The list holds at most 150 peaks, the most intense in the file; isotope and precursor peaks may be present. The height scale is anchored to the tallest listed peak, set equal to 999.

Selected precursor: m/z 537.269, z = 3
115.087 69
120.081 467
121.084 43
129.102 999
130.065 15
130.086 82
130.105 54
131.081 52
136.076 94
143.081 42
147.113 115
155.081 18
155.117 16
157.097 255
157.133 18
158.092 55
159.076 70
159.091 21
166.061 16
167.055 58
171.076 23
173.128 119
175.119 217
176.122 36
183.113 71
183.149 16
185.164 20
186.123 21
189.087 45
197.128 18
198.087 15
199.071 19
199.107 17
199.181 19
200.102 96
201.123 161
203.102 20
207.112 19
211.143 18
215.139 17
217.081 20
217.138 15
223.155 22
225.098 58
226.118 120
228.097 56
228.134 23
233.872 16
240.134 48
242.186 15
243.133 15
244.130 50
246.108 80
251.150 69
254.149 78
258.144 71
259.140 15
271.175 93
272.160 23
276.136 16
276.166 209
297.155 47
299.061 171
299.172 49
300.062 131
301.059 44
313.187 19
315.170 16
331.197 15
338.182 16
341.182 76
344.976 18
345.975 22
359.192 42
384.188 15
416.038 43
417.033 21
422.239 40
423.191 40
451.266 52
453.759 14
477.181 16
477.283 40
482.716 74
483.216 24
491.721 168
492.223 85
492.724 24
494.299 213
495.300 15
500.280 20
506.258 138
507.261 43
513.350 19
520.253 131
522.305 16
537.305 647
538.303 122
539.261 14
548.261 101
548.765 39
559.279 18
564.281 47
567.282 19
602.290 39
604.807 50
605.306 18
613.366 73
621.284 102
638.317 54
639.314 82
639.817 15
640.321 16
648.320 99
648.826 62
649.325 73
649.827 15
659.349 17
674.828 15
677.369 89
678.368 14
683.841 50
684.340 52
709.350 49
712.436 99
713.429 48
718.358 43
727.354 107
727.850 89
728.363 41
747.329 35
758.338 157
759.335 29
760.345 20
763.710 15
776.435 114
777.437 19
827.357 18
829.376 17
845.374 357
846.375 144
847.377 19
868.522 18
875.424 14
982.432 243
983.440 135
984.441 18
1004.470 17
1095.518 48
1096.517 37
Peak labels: 175.119 [y1 +R], 276.166 [y2 +T], 506.258 [y4 +TE], 621.284 [y5 +D], 758.338 [y6 +H], 845.374 [y7 +S], 423.191 [y7++], 982.432 [y8 +H], 491.721 [y8++], 1095.518 [y9 +L], 548.261 [y9++], 604.807 [y10++ +L], 648.320 [y11++ +S], 683.841 [y12++ +A], 727.354 [y13++ +S], 157.097 [b1 +[+43.0058]-L], 244.130 [b2 +S], 315.170 [b3 +A], 158.092 [y1-NH3], 259.140 [y2-NH3], 827.357 [y7-H2O], 482.716 [y8-H2O++], 539.261 [y9-H2O++], 639.314 [y11-H2O++], 674.828 [y12-H2O++], 226.118 [b2-H2O], 297.155 [b3-H2O], 384.188 [b4-H2O], 129.102 [a1], 131.081 [int(SA-CO)], 159.076 [int(SA)], 173.128 [int(SL-CO)], 183.113 [int(SL-H2O)], 189.087 [int(DT-CO)], 199.071 [int(DT-H2O)], 201.123 [int(SL)], 217.081 [int(DT)], 223.155 [int(LH-CO)], 225.098 [int(HS)], 228.097 [int(SAS-H2O)], 246.108 [int(SAS)], 251.150 [int(LH)], 254.149 [int(ASL-H2O)], 272.160 [int(ASL)], 338.182 [int(LHS)], 359.192 [int(SASL)], 451.266 [int(SLLH)], 477.181 [int(HSHD)], 130.105 [a1 M+1], 176.122 [y1 M+1], 483.216 [y8-H2O++ M+1], 492.223 [y8++ M+1], 492.724 [y8++ M+2], 507.261 [y4 M+1], 548.765 [y9++ M+1], 605.306 [y10++ M+1], 639.817 [y11-H2O++ M+1], 640.321 [y11-H2O++ M+2], 648.826 [y11++ M+1], 649.325 [y11++ M+2], 649.827 [y11++ M+3], 684.340 [y12++ M+1], 727.850 [y13++ M+1], 759.335 [y6 M+1], 760.345 [y6 M+2], 846.375 [y7 M+1], 847.377 [y7 M+2], 983.440 [y8 M+1], 984.441 [y8 M+2], 1096.517 [y9 M+1]
First choice: [+43.0058]-LSASLLHSHDTETR
Posterior probability: 99%
Also possible: n/a
Chemical formula: C66H108N22O25
Share of listed intensity explained: 57%
Cleavages seen: 12 of 13
Residues the ladder does not order: T11-E12

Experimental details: Organism(s): Homo sapiens. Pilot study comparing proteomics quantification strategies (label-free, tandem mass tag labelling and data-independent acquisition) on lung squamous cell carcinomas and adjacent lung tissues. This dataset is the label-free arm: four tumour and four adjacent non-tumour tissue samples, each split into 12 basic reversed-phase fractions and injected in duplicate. Sample conditions: material: lung tissue; clinical group: lung squamous cell carcinoma tumor; method: label-free LC-MS/MS, Q Exactive, basic reversed-phase fractionation; fraction: bRPLC fraction 02. Digestion protease: trypsin. Note that fragmentation was by HCD.